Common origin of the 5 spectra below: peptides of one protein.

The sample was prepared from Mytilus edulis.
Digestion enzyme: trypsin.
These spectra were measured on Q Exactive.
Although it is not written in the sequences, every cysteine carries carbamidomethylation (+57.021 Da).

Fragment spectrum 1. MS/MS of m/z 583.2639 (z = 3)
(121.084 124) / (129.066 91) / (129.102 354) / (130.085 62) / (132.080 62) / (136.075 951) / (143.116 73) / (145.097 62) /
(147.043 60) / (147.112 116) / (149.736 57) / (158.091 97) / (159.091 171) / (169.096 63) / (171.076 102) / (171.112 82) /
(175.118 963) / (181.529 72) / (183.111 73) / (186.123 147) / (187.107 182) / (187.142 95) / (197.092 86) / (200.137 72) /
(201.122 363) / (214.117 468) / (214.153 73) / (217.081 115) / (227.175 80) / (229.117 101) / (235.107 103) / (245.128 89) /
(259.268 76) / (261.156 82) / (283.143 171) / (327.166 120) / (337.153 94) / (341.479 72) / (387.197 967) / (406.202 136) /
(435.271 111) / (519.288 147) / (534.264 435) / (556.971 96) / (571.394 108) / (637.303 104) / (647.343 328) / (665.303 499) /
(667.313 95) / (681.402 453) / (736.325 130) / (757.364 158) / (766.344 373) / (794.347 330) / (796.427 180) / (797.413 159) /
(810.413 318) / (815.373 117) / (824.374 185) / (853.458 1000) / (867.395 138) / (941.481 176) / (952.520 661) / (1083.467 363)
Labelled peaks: y1 175.118, y3 387.197, y4 534.264, y5 665.303, y6 794.347, y12 2+ 766.344, b2 217.081, b6 736.325, b9 1083.467, y1-NH3 158.091
Likeliest peptide: TDTFRDFAEMFPDR
Probability: 0.99

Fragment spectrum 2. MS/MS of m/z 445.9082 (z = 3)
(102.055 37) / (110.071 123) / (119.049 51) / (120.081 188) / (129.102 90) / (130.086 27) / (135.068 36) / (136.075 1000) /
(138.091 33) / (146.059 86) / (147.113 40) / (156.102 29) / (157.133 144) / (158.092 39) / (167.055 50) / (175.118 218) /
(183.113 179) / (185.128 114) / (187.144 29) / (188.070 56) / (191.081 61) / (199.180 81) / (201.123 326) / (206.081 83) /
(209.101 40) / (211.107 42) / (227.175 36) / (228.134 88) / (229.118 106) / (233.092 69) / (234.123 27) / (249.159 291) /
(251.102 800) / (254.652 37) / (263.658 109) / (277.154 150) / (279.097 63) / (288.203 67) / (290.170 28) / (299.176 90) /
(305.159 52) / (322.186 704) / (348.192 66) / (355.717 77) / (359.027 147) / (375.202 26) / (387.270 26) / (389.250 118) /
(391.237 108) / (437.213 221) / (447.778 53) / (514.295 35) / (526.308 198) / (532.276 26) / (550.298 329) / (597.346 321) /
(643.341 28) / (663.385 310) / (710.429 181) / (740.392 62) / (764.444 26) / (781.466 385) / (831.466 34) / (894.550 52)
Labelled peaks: y1 175.118, y2 288.203, y3 389.250, y4 526.308, y4 2+ 263.658, y5 597.346, y5 2+ 299.176, y6 710.429, y6 2+ 355.717, y7 781.466, y7 2+ 391.237, y8 894.550, y8 2+ 447.778, b2 279.097, y1-NH3 158.092, y4-H2O 2+ 254.652, y5-H2O 2+ 290.170, y7-NH3 764.444, a2 251.102, internal-LA-CO 157.133, internal-LA 185.128, internal-AH 209.101, internal-YL-CO 249.159, internal-YL 277.154, internal-LAH 322.186, internal-YLA 348.192, Imm-H 110.071, Imm-Y 136.075
Likeliest peptide: DYYLALAHTIR
Probability: 0.99

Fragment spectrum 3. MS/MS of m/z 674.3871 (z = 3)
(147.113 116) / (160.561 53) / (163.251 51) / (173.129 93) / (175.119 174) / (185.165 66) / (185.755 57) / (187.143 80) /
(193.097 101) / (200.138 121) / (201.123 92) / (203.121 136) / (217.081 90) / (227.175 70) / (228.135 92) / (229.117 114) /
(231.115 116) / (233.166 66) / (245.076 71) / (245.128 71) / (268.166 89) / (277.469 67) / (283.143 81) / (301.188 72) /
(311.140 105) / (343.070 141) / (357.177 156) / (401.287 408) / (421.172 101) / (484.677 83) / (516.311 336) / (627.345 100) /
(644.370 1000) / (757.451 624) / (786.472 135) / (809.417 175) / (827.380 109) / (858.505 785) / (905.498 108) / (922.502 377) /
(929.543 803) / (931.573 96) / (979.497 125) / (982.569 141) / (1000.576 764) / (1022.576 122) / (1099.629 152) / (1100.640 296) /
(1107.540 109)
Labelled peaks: y1 175.119, y3 401.287, y4 516.311, y5 644.370, y6 757.451, y7 858.505, y8 929.543, y9 1000.576, y10 1099.629, b6 809.417, b7 922.502, y5-NH3 627.345, y9-H2O 982.569, internal-DI-CO 201.123, internal-II 227.175, internal-DI 229.117, internal-YF-CO 283.143, internal-YF 311.140, internal-LQD 357.177, internal-QEY 421.172
Likeliest peptide: LKQEYFLVAATLQDIIR
Probability: 0.99

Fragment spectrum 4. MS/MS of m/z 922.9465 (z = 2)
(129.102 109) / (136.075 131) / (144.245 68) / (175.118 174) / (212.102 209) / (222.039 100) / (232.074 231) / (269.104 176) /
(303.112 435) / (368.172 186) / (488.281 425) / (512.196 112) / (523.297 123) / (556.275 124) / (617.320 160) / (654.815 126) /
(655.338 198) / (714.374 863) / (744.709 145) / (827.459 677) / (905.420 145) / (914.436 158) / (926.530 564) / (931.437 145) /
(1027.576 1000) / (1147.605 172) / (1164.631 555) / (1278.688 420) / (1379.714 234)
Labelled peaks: y1 175.118, y4 488.281, y5 617.320, y6 714.374, y7 827.459, y8 926.530, y9 1027.576, y10 1164.631, y11 1278.688, y12 1379.714, b2 232.074, b3 303.112, y10-NH3 1147.605, parent-NH3 2+ 914.436, Imm-Y 136.075
Likeliest peptide: ACAYTNHTVLPEALER
Probability: 0.90

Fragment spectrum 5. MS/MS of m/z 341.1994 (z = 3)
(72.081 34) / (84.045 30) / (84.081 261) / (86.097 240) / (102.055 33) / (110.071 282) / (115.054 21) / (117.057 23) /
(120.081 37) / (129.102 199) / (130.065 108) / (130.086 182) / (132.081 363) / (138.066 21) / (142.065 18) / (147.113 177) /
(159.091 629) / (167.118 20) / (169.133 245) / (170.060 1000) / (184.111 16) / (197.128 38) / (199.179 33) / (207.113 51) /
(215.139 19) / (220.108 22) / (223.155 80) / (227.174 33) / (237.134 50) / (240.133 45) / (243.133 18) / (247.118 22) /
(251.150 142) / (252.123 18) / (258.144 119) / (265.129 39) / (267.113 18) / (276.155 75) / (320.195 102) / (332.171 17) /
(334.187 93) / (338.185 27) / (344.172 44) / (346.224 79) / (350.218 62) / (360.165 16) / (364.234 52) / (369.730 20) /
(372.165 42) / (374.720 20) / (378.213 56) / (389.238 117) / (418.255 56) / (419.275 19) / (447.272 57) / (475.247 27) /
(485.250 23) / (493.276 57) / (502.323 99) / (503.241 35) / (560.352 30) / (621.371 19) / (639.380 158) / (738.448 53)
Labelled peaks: y1 147.113, y2 276.155, y3 389.238, y4 502.323, y5 639.380, y5 2+ 320.195, y6 738.448, y6 2+ 369.730, y7 2+ 418.255, y1-H2O 129.102, y1-NH3 130.086, y2-H2O 258.144, y5-H2O 621.371, internal-PVH 334.187, internal-VHL 350.218, internal-HLL 364.234, internal-PVHL 447.272, internal-HLLE 493.276, internal-PVHLL 560.352, Imm-V 72.081, Imm-E-H2O 84.045, Imm-K-NH3 84.081, Imm-L/I 86.097, Imm-E 102.055, Imm-H 110.071, Imm-W 159.091
Likeliest peptide: WPVHLLEK
Probability: 0.99

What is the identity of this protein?
Alpha-1,4 glucan phosphorylase (MEDL_3812, A0A8S3PZL0).

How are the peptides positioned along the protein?
DYYLALAHTIR (52-62), LKQEYFLVAATLQDIIR (274-290), ACAYTNHTVLPEALER (362-377), WPVHLLEK (378-385), TDTFRDFAEMFPDR (456-469).

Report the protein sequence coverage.
66 of the 844 residues, or 8%.